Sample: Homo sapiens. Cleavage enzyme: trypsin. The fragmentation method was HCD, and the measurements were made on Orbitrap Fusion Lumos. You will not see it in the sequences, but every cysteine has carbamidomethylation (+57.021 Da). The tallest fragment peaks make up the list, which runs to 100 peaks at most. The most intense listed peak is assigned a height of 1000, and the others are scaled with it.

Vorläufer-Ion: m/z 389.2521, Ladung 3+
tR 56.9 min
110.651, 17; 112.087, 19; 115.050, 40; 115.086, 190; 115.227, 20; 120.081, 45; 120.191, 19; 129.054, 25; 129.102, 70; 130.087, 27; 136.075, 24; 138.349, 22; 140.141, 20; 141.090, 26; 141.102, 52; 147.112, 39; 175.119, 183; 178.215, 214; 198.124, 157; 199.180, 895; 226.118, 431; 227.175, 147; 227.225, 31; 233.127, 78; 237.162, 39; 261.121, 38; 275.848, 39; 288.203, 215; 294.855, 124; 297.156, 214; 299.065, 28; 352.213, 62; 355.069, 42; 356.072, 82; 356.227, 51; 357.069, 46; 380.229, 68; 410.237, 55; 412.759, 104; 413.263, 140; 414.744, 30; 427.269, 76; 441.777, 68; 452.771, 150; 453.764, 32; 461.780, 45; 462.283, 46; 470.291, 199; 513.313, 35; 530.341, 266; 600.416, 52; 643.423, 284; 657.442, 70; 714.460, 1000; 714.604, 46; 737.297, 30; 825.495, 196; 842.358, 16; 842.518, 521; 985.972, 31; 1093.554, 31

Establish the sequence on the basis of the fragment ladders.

Precursor m/z 389.2521 at 3+ works out to 1164.734 Da neutral mass.

The y series goes from the C-terminus, and its starting value is water plus a proton (19.018):
y1 175.119: +156.101 = R
y2 288.203: +113.084 = L/I
y ion 530.341: +242.138 = possibly E + L/I, or K + N
y ion 643.423: +113.082 = L/I
y ion 714.460: +71.037 = A
y ion 842.518: +128.058 = Q
From the last y ion to the intact peptide (MH+): 323.22 = an open gap

Result: (323.22 Da)QAL(242.138 Da)LR, incomplete where a mass is shown. Leu and Ile weigh the same, so both are written L.

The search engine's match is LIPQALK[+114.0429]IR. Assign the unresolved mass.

323.22 Da is LIP, whose residues add up to 323.221.
242.138 Da is K[+114.0429], whose residues add up to 242.138.
Peptide mass: 1164.734 Da (calculated).

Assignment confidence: almost certain
Annotated peaks: 714.460 = y5, 199.180 = a2, 842.518 = y6, 226.118 = internal-PQ, 643.423 = y4, 530.341 = y3, 288.203 = y2, 297.156 = internal-PQA, 470.291 = y7 2+, 825.495 = y6-NH3, 175.119 = y1, 198.124 = internal-PQ-CO, 227.175 = b2, 427.269 = internal-ALK[+114.0429], 410.237 = internal-IPQA, 356.227 = internal-LK[+114.0429], 462.283 = y7-NH3 2+ M+1, 461.780 = y7-NH3 2+, 513.313 = y3-NH3, 112.087 = immonium R-NH3